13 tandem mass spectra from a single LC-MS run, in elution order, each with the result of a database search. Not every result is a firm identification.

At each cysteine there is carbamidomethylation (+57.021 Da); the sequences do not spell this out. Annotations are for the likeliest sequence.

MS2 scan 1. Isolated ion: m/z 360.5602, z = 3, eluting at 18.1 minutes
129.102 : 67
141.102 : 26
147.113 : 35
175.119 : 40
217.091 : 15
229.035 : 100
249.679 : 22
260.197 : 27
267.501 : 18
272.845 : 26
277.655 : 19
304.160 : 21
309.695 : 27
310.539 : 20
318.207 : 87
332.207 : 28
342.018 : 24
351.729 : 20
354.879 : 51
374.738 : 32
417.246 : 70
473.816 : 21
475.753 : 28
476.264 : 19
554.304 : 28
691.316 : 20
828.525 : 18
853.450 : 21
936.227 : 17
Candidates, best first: unknown
Measured neutral mass: 1078.659 Da

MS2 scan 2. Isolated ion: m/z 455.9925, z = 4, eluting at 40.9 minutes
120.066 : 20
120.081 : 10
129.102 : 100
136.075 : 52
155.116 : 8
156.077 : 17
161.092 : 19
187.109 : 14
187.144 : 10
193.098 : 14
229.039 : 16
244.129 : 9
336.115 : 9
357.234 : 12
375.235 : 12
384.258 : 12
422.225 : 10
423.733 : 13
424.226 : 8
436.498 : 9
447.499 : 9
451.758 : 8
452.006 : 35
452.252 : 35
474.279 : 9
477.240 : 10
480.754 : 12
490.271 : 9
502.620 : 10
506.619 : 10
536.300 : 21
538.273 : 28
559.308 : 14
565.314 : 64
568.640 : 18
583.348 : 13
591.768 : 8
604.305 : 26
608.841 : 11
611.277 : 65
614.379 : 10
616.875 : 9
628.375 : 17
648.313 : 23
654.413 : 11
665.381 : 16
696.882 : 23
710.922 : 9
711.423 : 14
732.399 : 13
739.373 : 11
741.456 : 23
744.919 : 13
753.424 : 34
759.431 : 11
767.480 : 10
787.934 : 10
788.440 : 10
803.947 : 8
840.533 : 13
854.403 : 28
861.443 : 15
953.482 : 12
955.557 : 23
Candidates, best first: not identified
Measured neutral mass: 1819.941 Da

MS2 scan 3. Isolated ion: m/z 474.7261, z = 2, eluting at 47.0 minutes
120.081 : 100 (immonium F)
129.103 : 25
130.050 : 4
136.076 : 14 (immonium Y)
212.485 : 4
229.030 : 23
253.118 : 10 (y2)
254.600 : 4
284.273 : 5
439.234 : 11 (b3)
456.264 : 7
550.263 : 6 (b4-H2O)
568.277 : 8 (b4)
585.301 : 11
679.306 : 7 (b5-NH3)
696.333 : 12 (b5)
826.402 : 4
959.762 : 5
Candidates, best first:
1. KFYEQFS | likely, 75%
2. none of these | long shot, 25%
Measured neutral mass: 947.438 Da

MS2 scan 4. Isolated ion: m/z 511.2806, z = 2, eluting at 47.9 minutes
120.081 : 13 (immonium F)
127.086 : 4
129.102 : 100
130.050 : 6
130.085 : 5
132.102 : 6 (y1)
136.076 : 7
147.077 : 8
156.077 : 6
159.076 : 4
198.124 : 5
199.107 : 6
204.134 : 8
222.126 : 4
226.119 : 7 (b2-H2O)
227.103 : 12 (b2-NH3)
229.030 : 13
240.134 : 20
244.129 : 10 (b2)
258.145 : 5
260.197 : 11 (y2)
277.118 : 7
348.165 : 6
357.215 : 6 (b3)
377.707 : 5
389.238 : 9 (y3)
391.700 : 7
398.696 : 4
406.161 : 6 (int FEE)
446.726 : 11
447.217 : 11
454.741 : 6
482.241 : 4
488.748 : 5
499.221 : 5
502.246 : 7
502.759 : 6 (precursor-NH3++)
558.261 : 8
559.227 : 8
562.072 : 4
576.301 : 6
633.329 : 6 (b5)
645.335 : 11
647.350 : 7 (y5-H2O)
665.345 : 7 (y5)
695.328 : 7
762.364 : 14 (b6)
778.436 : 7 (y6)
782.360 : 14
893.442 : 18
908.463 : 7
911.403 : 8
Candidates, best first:
1. KDLFEEKI | toss-up, 45%
2. KDIFEEKI | toss-up, 45%
Measured neutral mass: 1020.547 Da

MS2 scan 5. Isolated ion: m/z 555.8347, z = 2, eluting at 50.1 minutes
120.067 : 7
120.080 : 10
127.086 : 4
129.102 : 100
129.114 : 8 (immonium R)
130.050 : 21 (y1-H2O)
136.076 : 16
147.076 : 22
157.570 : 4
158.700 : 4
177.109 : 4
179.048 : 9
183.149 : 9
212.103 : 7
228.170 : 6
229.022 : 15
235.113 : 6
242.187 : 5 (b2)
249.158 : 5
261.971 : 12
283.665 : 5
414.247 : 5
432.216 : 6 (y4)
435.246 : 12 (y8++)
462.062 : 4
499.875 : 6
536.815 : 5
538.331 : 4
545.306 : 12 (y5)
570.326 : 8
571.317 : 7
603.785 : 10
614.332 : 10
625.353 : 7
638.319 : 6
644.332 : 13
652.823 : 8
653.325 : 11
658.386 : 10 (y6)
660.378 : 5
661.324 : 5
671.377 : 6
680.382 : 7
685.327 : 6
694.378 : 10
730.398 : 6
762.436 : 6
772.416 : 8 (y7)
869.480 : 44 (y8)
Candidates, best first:
1. KLPNLLGRAE | very likely, 95%
Modifications: none
Monoisotopic mass: 1109.6557 Da
Precursor error: -0.8 ppm
Measured neutral mass: 1109.655 Da

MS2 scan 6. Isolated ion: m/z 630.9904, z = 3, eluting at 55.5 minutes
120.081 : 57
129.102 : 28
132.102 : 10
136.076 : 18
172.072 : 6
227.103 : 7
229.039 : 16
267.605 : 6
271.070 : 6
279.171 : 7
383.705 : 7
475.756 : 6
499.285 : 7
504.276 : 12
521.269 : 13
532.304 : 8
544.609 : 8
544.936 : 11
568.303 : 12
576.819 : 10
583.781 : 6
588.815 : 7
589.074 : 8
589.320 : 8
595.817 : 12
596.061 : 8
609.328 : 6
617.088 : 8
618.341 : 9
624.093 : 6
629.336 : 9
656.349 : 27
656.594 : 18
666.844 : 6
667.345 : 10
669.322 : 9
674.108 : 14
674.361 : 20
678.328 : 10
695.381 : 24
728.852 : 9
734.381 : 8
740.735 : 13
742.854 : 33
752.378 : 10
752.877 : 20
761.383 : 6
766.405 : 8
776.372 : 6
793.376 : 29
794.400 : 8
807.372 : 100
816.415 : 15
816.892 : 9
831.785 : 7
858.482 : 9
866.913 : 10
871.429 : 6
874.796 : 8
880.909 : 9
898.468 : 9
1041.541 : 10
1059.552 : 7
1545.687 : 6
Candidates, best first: none found
Measured neutral mass: 1889.949 Da

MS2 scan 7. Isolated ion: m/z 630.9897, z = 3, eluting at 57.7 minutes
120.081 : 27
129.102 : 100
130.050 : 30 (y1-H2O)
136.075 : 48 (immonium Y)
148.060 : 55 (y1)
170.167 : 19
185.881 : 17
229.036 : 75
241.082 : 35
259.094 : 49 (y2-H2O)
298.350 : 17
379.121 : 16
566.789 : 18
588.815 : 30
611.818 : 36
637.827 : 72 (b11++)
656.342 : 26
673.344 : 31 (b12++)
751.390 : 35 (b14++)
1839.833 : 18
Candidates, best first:
1. KVRIDQYQGADAVGLEE | very likely, 90%
Modifications: none
Monoisotopic mass: 1889.9483 Da
Precursor error: -0.5 ppm
Measured neutral mass: 1889.947 Da

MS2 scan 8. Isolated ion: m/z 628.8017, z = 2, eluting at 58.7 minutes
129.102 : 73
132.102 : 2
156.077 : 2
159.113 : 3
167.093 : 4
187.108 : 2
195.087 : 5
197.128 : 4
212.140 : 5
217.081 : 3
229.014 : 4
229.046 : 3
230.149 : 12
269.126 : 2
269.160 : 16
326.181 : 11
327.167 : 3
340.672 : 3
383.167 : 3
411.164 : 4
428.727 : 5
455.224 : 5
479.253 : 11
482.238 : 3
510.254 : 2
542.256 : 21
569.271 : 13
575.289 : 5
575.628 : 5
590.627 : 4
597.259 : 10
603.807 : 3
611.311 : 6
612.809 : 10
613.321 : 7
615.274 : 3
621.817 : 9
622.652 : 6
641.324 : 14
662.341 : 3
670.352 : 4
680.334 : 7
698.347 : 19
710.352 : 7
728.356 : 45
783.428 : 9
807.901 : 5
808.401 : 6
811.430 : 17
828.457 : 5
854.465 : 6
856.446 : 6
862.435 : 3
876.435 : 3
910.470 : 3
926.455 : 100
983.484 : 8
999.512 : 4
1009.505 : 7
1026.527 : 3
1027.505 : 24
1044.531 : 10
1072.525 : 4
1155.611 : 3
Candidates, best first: no confident match
Measured neutral mass: 1255.589 Da

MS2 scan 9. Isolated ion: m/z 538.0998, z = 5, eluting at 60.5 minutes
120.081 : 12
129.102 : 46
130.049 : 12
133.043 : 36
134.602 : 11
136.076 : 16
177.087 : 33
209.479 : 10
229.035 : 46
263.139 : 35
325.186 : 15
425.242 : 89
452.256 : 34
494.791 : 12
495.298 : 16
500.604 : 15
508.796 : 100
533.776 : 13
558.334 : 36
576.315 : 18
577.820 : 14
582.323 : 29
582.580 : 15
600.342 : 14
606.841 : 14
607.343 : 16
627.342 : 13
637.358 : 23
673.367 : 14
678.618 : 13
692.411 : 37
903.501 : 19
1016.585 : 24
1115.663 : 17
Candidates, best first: no reliable match
Measured neutral mass: 2685.463 Da

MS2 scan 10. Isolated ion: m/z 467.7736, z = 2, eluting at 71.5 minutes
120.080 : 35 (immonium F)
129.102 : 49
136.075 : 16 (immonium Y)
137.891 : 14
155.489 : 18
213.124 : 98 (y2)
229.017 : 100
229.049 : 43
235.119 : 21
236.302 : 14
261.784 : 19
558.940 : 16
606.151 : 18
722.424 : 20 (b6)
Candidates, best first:
1. KFAVYLPP | toss-up, 60%
2. none of these | toss-up, 40%
Measured neutral mass: 933.533 Da

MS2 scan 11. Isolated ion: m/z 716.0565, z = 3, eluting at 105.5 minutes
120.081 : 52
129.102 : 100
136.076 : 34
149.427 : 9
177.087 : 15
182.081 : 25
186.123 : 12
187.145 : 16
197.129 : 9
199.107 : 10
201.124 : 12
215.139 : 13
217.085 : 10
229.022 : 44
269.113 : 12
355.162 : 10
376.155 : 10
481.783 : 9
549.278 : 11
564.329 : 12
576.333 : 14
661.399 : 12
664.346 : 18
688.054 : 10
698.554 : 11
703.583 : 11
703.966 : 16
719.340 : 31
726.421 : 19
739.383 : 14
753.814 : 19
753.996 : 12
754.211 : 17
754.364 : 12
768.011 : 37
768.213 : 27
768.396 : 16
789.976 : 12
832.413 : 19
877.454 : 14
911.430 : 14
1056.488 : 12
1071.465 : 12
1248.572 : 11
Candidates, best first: no reliable match
Measured neutral mass: 2145.148 Da

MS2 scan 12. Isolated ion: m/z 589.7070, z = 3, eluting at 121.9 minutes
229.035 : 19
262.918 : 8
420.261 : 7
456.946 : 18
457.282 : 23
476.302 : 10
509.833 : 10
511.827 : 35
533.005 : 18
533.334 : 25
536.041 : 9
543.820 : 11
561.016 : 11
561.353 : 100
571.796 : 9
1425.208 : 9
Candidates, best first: unknown
Measured neutral mass: 1766.099 Da

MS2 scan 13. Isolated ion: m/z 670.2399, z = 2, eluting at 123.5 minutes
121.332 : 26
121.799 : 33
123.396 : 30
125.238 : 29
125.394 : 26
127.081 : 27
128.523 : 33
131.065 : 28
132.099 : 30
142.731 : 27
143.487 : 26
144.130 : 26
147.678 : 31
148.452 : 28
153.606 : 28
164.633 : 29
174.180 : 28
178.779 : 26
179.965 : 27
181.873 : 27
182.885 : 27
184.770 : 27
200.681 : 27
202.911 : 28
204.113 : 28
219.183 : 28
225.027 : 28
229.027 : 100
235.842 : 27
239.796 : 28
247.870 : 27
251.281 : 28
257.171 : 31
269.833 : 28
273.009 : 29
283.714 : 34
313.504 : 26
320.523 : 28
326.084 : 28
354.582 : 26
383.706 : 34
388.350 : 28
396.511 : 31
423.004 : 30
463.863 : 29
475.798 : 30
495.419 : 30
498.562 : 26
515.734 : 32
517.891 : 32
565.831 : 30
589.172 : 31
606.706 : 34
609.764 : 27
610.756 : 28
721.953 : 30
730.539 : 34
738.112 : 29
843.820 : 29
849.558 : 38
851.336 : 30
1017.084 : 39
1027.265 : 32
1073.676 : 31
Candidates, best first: unknown
Measured neutral mass: 1338.465 Da

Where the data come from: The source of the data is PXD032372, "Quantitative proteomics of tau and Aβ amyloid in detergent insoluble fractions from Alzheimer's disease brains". Organism(s): Homo sapiens. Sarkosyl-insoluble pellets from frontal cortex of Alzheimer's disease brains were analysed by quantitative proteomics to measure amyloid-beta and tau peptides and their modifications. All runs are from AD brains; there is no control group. Sample conditions: material: frontal cortex; clinical group: Alzheimer's disease. Protease for the digest: Lys-N. Acquisition details: instrument Orbitrap Eclipse, fragmentation HCD.